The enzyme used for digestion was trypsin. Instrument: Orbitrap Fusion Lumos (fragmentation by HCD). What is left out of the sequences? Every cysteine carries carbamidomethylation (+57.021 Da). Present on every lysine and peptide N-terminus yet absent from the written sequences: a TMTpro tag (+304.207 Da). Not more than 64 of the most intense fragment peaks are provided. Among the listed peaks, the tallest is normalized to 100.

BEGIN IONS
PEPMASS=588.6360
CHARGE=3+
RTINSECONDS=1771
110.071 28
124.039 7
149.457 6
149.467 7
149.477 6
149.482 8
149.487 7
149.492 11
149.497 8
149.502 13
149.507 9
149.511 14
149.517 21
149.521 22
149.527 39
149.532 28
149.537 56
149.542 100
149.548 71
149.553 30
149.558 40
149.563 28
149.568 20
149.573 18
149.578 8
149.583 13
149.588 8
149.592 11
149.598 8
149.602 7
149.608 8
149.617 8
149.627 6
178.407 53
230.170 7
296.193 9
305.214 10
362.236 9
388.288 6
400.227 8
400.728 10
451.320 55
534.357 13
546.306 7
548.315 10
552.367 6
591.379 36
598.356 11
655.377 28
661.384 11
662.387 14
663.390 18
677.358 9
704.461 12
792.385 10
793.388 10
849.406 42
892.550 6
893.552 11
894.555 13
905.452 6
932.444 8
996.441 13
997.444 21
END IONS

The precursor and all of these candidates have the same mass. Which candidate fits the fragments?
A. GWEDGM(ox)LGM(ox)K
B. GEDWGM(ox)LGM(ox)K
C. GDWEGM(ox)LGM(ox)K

Best fit: A
Series b and y, matched ions: 9 for A, 7 for B and 7 for C.

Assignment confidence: high
Assigned peaks: 305.214 whole tag, 362.236 b1, 451.320 y1, 534.357 y2-CH4SO, 548.315 b2, 591.379 y3-CH4SO, 598.356 y2, 655.377 y3, 677.358 b3, 704.461 y4-CH4SO, 792.385 b4, 849.406 b5, 932.444 b6-CH4SO, 996.441 b6